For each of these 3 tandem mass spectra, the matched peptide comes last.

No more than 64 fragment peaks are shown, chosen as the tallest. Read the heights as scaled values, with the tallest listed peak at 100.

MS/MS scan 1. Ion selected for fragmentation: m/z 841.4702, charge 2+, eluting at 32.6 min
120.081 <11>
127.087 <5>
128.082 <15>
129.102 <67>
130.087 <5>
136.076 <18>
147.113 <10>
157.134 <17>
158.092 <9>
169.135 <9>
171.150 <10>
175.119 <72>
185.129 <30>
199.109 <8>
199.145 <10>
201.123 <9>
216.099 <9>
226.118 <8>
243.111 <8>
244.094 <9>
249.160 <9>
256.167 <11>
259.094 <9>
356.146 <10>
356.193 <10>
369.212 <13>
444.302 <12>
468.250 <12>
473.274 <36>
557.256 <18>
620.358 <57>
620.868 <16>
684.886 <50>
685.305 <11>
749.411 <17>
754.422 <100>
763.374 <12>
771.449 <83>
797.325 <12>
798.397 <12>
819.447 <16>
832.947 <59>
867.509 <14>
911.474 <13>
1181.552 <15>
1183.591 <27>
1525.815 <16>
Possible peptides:
1. ALEENQLIPTELRR | 99%
Fragment ions: {"175.119": "y1", "444.302": "y3", "771.449": "y6", "620.358": "y10(2+)", "684.886": "y11(2+)", "749.411": "y12(2+)", "185.129": "b2", "557.256": "b5", "685.305": "b6", "798.397": "b7", "911.474": "b8", "754.422": "b13(2+)", "158.092": "y1-NH3", "867.509": "y7-NH3", "157.134": "a2", "832.947": "p-NH3(2+)", "199.109": "internal-PT", "216.099": "internal-EN-CO", "243.111": "internal-NQ", "244.094": "internal-EN", "259.094": "internal-EE", "356.193": "internal-NQL"}

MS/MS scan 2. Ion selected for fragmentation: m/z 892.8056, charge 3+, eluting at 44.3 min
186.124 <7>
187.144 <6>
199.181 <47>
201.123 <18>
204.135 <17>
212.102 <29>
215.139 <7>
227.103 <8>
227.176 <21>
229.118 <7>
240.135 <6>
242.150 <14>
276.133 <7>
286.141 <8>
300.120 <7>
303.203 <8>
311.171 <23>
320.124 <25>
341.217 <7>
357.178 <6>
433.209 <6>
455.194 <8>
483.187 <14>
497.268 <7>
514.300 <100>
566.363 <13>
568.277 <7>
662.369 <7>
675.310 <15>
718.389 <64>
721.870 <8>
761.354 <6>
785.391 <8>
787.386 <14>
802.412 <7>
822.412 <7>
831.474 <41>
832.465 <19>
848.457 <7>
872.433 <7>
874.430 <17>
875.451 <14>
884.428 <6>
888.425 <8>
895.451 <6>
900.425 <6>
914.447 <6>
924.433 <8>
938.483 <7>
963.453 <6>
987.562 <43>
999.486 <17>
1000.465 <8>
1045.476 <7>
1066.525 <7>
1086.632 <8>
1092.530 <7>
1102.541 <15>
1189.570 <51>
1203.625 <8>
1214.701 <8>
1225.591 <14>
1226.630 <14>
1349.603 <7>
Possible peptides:
1. LLGDFQQSC[Carbamidomethyl]GKDIQVGVIGFPNVGK | 90%
Fragment ions: {"204.135": "y2", "303.203": "y3", "514.300": "y5", "718.389": "y7", "831.474": "y8", "987.562": "y10", "1086.632": "y11", "1214.701": "y12", "227.176": "b2", "802.412": "b7", "675.310": "b12(2+)", "186.124": "y2-H2O", "497.268": "y5-NH3", "785.391": "b7-NH3", "199.181": "a2", "201.123": "internal-DI-CO", "212.102": "internal-PN", "229.118": "internal-DI", "242.150": "internal-IQ", "276.133": "internal-FQ", "286.141": "internal-LGD", "311.171": "internal-PNV", "320.124": "internal-GDF", "341.217": "internal-IQV", "357.178": "internal-DIQ", "433.209": "internal-LGDF"}

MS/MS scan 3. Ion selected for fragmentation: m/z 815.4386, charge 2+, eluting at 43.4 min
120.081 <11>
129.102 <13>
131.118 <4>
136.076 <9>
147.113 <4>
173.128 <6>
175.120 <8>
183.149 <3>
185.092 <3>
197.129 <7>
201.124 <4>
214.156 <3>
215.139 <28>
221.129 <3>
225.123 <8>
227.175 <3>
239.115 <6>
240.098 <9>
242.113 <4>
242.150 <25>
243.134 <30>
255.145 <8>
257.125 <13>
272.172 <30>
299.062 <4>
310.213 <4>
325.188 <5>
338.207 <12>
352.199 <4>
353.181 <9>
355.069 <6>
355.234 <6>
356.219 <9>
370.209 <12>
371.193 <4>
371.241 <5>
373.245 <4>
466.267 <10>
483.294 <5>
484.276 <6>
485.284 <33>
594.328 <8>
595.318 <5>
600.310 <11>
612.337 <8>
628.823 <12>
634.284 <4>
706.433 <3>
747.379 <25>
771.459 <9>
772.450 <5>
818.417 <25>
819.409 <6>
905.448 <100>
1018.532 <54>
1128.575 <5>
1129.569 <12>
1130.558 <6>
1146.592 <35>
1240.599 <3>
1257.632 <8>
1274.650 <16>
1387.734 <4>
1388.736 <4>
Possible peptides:
1. ELLQQISAFDNVPR | 99%
Fragment ions: {"175.120": "y1", "272.172": "y2", "371.241": "y3", "485.284": "y4", "600.310": "y5", "747.379": "y6", "818.417": "y7", "905.448": "y8", "1018.532": "y9", "1146.592": "y10", "1274.650": "y11", "1387.734": "y12", "243.134": "b2", "356.219": "b3", "484.276": "b4", "612.337": "b5", "255.145": "y2-NH3", "1129.569": "y10-NH3", "1257.632": "y11-NH3", "628.823": "y11-H2O(2+)", "225.123": "b2-H2O", "338.207": "b3-H2O", "466.267": "b4-H2O", "594.328": "b5-H2O", "215.139": "a2", "173.128": "internal-IS-CO", "197.129": "internal-VP", "201.124": "internal-IS", "214.156": "internal-LQ-CO", "227.175": "internal-LL", "242.150": "internal-LQ", "257.125": "internal-QQ", "355.234": "internal-LLQ", "370.209": "internal-LQQ", "483.294": "internal-LLQQ", "120.081": "imm. F", "1388.736": "y12 M+1"}

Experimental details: Organism(s): Mus musculus. Cleavage enzyme: trypsin. Precursors were fragmented using HCD; instrument: Q Exactive.